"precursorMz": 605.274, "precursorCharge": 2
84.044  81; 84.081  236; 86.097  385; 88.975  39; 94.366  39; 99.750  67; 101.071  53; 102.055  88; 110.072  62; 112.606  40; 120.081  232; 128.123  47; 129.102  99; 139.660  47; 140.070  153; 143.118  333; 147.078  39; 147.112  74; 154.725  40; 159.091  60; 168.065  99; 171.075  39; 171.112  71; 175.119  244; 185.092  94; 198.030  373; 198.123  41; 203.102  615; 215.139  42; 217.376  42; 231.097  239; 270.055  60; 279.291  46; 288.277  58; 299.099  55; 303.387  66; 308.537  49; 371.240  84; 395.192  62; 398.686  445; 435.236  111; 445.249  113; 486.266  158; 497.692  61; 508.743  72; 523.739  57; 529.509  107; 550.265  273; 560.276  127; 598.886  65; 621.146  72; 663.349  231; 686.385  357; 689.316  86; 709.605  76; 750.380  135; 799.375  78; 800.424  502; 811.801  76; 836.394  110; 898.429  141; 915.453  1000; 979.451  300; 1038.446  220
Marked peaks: y1 +R = 175.119; y3 +LM[Oxidation] = 435.236; y4 +D = 550.265; y5 +L = 663.349; y6 +S = 750.380; y8 +DN = 979.451; b2 +TE = 231.097; y3-CH4SO = 371.240; y4-CH4SO = 486.266; y6-CH4SO = 686.385; y7-CH4SO = 800.424; y8-CH4SO = 915.453; a2 = 203.102; imm. E-H2O = 84.044; imm. L/I = 86.097; imm. E = 102.055
ID: TEDNSLDLM[Oxidation]R
Posterior probability: 99%
Calculated monoisotopic mass: 1208.5343 Da; Intensity explained: 50%; Bond coverage: 6 of 9

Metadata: The biological material was derived from Schistosoma mansoni. Experimental condition: material: esophageal fragment of adult worm; time: adult, 45 days after mouse infection. Proteins were digested with trypsin. Acquisition was done on Q Exactive HF.